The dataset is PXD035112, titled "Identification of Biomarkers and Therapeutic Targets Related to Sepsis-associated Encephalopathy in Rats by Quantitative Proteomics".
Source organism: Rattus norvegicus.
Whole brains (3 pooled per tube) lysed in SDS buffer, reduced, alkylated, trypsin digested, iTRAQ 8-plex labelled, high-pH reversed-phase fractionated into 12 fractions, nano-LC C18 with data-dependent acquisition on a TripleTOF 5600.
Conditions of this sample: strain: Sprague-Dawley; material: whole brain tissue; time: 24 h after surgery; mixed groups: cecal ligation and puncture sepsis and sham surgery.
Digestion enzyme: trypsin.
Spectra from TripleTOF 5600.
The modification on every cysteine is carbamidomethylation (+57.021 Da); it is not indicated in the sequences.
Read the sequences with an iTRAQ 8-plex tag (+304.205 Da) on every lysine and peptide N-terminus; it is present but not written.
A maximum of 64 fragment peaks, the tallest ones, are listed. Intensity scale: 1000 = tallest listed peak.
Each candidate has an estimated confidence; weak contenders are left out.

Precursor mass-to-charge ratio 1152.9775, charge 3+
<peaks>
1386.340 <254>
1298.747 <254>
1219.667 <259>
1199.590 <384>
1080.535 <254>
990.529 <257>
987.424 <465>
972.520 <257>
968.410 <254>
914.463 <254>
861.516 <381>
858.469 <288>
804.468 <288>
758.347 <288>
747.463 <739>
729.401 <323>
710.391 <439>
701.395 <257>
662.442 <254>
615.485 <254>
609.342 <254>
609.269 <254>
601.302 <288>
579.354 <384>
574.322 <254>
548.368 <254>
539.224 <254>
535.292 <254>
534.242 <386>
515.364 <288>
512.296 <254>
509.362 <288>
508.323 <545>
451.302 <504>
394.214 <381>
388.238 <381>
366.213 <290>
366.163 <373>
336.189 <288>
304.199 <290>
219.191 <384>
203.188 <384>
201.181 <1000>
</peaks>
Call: TEGHEEKPLPPAQSQTQEGGPAAGK
Estimated probability: 0.90
Modifications: only the fixed ones
Calculated monoisotopic mass: 3455.8413 Da
Mass error: +20.1 ppm
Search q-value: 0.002
Assigned peaks:
b2	535.292
b3-H2O	574.322
b7-H2O^2	701.395
b7^2	710.391
y5	747.463
y7	861.516
y16^2	914.463
y10	1219.667